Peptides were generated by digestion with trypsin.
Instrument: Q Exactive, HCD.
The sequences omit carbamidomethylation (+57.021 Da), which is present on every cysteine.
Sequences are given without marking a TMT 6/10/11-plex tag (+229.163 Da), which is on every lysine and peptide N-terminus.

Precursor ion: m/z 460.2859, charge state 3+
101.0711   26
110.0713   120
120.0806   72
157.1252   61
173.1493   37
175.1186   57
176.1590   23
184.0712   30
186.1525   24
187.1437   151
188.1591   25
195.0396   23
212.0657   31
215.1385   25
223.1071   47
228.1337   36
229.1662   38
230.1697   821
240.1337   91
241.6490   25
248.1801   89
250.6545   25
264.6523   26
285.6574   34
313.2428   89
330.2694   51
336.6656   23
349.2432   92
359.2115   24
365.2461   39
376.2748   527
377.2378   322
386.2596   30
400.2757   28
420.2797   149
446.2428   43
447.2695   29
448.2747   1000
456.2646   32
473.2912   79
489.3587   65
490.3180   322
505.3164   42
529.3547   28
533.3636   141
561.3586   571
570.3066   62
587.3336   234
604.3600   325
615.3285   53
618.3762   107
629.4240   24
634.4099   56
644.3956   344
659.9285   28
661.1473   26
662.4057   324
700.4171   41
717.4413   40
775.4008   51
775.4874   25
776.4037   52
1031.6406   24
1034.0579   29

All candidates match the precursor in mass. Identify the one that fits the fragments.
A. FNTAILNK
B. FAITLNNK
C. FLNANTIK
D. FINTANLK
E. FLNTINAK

Which one? B, FAITLNNK. b and y ion matches: 3 for A, 9 for B, 6 for C, 6 for D and 6 for E.

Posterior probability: 0.99
Annotated peaks: 376.2748 (y1), 490.3180 (y2), 604.3600 (y3), 717.4413 (y4), 377.2378 (b1), 448.2747 (b2), 561.3586 (b3), 662.4057 (b4), 775.4874 (b5), 473.2912 (y2-17), 587.3336 (y3-17), 700.4171 (y4-17), 644.3956 (b4-18), 349.2432 (a1), 420.2797 (a2), 533.3636 (a3), 634.4099 (a4), 187.1437 (internal IT-28), 215.1385 (internal IT), 228.1337 (internal LN), 120.0806 (imm F), 230.1697 (cleaved tag)